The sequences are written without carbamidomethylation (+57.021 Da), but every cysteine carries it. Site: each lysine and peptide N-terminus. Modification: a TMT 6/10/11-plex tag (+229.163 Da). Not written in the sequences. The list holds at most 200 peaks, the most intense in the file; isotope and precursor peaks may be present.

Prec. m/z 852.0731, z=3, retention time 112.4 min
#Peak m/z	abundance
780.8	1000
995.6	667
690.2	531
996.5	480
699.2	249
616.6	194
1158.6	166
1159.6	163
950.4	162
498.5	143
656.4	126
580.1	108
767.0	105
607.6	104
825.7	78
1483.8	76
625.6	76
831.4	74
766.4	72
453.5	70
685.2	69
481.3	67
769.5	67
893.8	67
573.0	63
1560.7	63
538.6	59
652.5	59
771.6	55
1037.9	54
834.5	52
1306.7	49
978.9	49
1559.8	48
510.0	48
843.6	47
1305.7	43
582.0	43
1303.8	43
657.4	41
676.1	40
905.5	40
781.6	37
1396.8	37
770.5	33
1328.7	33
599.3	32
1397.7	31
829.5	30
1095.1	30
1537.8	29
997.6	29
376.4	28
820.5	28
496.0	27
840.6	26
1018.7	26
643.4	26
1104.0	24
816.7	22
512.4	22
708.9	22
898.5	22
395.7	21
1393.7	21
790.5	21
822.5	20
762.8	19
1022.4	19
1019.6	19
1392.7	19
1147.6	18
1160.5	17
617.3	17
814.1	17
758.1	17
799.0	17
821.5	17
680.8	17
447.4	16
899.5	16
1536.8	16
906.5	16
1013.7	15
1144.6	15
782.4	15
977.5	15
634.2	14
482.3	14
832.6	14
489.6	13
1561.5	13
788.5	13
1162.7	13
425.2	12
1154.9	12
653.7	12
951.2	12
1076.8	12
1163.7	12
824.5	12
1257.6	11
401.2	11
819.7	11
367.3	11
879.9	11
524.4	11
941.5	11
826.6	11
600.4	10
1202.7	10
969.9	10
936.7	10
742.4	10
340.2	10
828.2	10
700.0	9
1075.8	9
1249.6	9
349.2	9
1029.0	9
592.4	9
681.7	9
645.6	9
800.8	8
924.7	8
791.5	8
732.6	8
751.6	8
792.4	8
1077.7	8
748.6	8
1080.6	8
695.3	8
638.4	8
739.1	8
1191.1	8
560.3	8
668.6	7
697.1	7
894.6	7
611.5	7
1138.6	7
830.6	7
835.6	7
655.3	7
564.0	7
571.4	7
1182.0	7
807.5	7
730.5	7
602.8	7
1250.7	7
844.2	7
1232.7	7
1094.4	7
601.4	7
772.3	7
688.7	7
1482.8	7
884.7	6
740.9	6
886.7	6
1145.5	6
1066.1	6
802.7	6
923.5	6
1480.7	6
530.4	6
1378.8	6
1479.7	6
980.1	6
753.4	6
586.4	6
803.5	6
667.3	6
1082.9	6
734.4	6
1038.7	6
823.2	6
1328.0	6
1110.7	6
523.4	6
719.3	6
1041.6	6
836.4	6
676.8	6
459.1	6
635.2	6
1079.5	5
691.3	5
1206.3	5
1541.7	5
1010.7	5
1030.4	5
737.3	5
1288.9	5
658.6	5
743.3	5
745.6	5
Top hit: HNPPDDIGSSFYPELGSYSSR - very strong
PTMs: only the fixed ones | Formula: C110[13C]4H165N28[15N]O38 | Theoretical neutral mass: 2553.1975 Da | Precursor mass error: -0.0 ppm | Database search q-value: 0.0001 | Protein: Glycoprotein endo-alpha-1,2-mannosidase (MANEA, Q5SRI9) | Location: 144-164 | Species: Homo sapiens | Residues the ladder does not order: H1-N2, P3-D5, G8-S9, Y18-R21
Assignments:
  395.7 b5^2
  481.3 b2
  482.3 b2 13C
  498.5 y9^2
  512.4 y4
  580.1 y10^2
  582.0 b9^2
  599.3 y5
  600.4 y5 13C
  616.6 b10-H2O^2
  625.6 b10^2
  656.4 y6
  690.2 b11-H2O^2
  699.2 b11^2
  769.5 y7
  770.5 y7 13C
  780.8 b12^2
  790.5 b5
  791.5 b5 13C
  898.5 y8
  899.5 y8 13C
  905.5 b6
  906.5 b6 13C
  950.4 b15^2
  995.6 y9
  996.5 y9 13C
  1018.7 b7
  1019.6 b7 13C
  1158.6 y10
  1305.7 y11
  1396.8 b11
  1397.7 b11 13C
  1559.8 b12

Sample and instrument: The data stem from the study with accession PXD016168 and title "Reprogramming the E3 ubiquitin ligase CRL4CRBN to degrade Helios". The sample was prepared from Homo sapiens. Sample details: run type: fraction series; strain: Jurkat; material: cells; health: T-cell acute lymphoblastic leukemia cell line; time: 4 hours; tmt channels: vehicle (DMSO) x3, ALV1 1 µM, ALV2 1 µM; fraction: 21. enzyme=trypsin. The mass spectrometer used was Orbitrap Fusion Lumos, with CID as the fragmentation method. Fragment tolerance: 0.5 m/z.